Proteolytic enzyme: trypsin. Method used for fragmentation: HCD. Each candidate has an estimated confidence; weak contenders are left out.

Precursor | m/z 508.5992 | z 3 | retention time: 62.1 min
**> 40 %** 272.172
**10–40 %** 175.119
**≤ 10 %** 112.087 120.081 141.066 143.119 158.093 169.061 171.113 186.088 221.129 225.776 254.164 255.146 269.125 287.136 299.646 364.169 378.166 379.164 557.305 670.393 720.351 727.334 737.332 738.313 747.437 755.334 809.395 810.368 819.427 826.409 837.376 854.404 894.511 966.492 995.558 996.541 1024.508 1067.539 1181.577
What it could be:
- ANTFVAEVLGLDPR + a sodium ion in place of a proton (+21.982 Da) (site open), fairly confident, 90%
Neutral mass: 1522.776 Da
Peak labels:
y(2): 272.172
y(1): 175.119
b(7): 755.334
y(5): 557.305
b(2): 186.088
y(2)-NH3: 255.146
b(2)-NH3: 169.061
imm F: 120.081
a(8): 826.409
b(7)-NH3: 738.313
b(8): 854.404
y(6): 670.393
a(2): 158.093
int VA-CO: 143.119
y(2)-H2O: 254.164
b(7)-H2O: 737.332
int VA: 171.113
b(8)-NH3: 837.376
imm R-NH3: 112.087
b(3)-H2O: 269.125
b(3): 287.136
b(10): 1024.508